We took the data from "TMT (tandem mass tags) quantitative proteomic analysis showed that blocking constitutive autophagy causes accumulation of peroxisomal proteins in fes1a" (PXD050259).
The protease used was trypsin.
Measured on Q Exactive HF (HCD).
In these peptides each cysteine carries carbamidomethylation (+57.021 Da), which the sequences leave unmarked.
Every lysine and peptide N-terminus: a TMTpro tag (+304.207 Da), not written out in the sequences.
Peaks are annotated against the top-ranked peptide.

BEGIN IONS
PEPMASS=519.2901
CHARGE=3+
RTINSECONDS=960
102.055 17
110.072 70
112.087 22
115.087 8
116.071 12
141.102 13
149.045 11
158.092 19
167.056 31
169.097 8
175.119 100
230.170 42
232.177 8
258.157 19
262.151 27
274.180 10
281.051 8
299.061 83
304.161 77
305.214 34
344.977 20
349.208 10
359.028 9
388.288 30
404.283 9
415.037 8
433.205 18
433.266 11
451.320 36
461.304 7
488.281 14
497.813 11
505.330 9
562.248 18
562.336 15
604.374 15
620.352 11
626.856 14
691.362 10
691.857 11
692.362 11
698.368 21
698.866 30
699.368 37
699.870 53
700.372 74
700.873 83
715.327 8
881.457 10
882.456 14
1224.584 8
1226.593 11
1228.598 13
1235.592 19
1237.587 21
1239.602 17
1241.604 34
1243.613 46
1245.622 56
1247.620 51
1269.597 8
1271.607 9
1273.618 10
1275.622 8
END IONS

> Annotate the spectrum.
m/z 102.055: E immonium
m/z 112.087: R-NH3 immonium
m/z 158.092: y1-NH3
m/z 175.119: y1
m/z 304.161: y2
m/z 305.214: cleaved tag
m/z 433.205: y3
m/z 497.813: b3++
m/z 562.248: y4
m/z 562.336: b4++
m/z 626.856: b5++

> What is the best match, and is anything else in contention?
QKEEEER
Probability correct: 99%

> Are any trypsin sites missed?
1 missed: after K2.

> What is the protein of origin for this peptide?
Protein MODIFIER OF SNC1 1 (MOS1, Q9SB63), residues 686 to 692; it is shared, with other genes numbering 6.

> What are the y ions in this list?
y1, y2, y3 and y4.